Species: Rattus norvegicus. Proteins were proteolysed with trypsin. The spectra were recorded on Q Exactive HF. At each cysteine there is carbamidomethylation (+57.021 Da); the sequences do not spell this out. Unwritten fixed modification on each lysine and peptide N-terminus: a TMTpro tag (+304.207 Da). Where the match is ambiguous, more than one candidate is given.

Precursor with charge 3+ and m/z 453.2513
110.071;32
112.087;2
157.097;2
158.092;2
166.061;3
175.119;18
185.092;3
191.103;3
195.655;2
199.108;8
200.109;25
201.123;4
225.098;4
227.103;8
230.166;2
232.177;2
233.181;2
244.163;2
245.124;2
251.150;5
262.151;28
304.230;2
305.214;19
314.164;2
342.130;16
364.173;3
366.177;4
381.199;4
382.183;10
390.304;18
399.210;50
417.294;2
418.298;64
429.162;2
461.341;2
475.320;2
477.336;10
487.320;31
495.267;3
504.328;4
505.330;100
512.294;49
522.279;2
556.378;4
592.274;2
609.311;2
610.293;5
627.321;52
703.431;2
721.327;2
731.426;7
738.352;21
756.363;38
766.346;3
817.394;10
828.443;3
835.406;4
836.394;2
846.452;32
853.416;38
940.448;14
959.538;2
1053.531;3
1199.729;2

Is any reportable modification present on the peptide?
No, none to report.

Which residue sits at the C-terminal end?
R (arginine).

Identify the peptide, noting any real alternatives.
LSPEDIHSR
Posterior probability: 0.99

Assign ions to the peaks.
175.12 y1; 262.15 y2; 399.21 y3; 200.11 y3^2; 512.29 y4; 627.32 y5; 314.16 y5^2; 756.36 y6; 853.42 y7; 940.45 y8; 418.30 b1; 505.33 b2; 731.43 b4; 846.45 b5; 959.54 b6; 158.09 y1-NH3; 245.12 y2-NH3; 381.20 y3-H2O; 382.18 y3-NH3; 191.10 y3-H2O^2; 495.27 y4-NH3; 609.31 y5-H2O; 610.29 y5-NH3; 738.35 y6-H2O; 835.41 y7-H2O; 836.39 y7-NH3; 487.32 b2-H2O; 828.44 b5-H2O; 390.30 a1; 477.34 a2; 703.43 a4; 157.10 int(SP-CO); 185.09 int(SP); 199.11 int(PE-CO); 225.10 int(HS); 227.10 int(PE); 251.15 int(IH); 342.13 int(PED); 366.18 int(DIH); 429.16 int(SPED); 592.27 int(PEDIH); 110.07 imm. H; 112.09 imm. R-NH3; 305.21 whole tag

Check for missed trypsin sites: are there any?
Missed cleavages: none.